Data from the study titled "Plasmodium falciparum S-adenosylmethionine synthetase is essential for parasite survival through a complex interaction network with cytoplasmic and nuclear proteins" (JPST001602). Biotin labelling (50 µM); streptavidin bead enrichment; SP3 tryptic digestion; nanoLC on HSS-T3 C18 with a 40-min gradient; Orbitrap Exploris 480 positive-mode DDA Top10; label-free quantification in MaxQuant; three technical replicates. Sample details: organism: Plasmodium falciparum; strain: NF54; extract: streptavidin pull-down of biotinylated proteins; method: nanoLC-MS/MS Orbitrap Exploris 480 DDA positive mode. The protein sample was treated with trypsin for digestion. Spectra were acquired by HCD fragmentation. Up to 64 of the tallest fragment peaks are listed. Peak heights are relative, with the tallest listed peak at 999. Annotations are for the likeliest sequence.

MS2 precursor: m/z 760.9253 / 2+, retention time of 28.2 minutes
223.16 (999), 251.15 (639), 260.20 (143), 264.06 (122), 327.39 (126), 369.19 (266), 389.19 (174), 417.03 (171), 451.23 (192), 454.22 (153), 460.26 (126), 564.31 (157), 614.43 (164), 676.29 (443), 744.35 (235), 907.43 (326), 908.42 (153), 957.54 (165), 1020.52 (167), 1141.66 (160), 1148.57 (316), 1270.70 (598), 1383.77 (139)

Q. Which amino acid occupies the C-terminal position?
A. K, that is, lysine.

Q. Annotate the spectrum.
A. {"a2": 223.16, "b2": 251.15, "y2": 260.20, "b4": 451.23, "b8 2+": 454.22, "b5": 564.31, "y5": 614.43, "b8": 907.43, "y8": 957.54, "b9": 1020.52, "y10": 1141.66, "b10": 1148.57, "y11": 1270.70, "y12": 1383.77}

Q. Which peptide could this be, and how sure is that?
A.
1) HIEAINNDIQIIK - very strong